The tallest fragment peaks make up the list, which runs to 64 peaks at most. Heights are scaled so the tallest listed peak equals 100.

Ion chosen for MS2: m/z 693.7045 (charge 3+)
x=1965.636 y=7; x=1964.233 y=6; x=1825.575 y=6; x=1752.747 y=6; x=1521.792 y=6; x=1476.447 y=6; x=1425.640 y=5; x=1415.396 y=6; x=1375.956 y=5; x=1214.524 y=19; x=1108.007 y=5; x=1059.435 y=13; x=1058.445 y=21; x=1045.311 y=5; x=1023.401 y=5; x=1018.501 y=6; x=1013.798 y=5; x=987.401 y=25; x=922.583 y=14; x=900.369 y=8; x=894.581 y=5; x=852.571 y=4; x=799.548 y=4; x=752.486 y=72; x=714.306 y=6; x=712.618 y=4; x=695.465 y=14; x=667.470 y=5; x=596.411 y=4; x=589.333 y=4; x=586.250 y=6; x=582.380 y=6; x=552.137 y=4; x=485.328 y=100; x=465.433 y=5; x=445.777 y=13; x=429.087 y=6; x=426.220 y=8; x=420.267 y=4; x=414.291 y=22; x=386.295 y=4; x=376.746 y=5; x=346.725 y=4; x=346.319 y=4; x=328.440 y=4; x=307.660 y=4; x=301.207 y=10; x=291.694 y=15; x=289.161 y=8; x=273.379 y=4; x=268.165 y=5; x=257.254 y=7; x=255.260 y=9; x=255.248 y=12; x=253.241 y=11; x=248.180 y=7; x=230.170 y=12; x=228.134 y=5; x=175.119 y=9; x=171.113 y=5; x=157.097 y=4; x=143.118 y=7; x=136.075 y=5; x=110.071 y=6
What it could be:
1. [+229.1629]-ALAPLGIGVASGEQC[+57.0215]HNR - 99%
Modifications: a TMT 6/10/11-plex tag on the N-terminus and carbamidomethylation on C15
Formula: C85[13C]4H148N27[15N]O27S
Precursor error: +1.1 ppm
Matched intensity: 63%
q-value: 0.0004
What each peak is: y1 +R = 175.119, y2 +N = 289.161, y3 +H = 426.220, y4 +C[+57.0215] = 586.250, y5 +Q = 714.306, y7 +GE = 900.369, y8 +S = 987.401, y9 +A = 1058.445, y11 +GV = 1214.524, b1 +[+229.1629]-A = 301.207, b2 +L = 414.291, b3 +A = 485.328, b4 +P = 582.380, b5 +L = 695.465, b6 +G = 752.486, b8 +IG = 922.583, a2 = 386.295, a5 = 667.470, internal-LG-CO = 143.118, internal-GV = 157.097, internal-LG = 171.113, internal-GIG = 228.134, internal-PLG = 268.165, Imm-H = 110.071, intact tag = 230.170

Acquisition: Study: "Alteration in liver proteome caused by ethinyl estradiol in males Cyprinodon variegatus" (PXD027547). Sample source (organism): Cyprinodon variegatus. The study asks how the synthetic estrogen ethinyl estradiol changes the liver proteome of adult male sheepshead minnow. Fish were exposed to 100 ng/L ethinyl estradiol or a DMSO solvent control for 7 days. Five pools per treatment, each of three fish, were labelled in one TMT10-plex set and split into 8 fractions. Recorded for this sample: run type: fraction series; material: liver; sex: male; TMT mix: 5 ethinyl estradiol 100 ng/L pools and 5 solvent control (DMSO) pools; time: 7 days exposure. Digestion protease: trypsin. Instrument: LTQ Orbitrap Elite.